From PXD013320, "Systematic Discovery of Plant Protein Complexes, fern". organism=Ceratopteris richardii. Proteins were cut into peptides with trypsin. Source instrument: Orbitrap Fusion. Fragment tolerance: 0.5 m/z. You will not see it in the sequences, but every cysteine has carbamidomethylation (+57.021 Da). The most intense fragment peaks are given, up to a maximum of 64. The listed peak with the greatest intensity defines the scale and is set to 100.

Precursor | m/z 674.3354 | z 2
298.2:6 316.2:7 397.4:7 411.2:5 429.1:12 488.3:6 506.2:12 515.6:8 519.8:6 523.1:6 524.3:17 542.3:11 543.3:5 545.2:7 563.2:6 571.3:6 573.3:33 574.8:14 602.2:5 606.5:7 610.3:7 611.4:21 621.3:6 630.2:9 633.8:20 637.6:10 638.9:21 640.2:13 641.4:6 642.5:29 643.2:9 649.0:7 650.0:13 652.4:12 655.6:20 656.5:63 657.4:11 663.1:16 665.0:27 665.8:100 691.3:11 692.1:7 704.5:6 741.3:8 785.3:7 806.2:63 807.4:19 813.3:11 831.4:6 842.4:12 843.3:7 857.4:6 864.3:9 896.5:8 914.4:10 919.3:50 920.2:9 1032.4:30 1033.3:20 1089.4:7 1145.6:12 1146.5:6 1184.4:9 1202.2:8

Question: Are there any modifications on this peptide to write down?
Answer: No reportable modification.

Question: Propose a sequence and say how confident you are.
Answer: TTILIDQGDEDK
Reliability: very strong, 99%
Could also be: -

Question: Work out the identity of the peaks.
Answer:
ion	m/z
b3-H2O	298.2
b3	316.2
b4-H2O	411.2
b4	429.1
y4	506.2
b5-H2O	524.3
b5	542.3
y5-H2O	545.2
y5	563.2
y10²⁺	573.3
y6	691.3
b7	785.3
y7	806.2
y7 M+1	807.4
b8	842.4
b8 M+1	843.3
y8	919.3
y8 M+1	920.2
y9	1032.4
y9 M+1	1033.3
y10	1145.6
y10 M+1	1146.5
b11-NH3	1184.4

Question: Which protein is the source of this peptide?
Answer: S-formylglutathione hydrolase (KP509_23G021500, A0A8T2RY63), residues 265 to 276.

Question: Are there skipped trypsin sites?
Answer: None.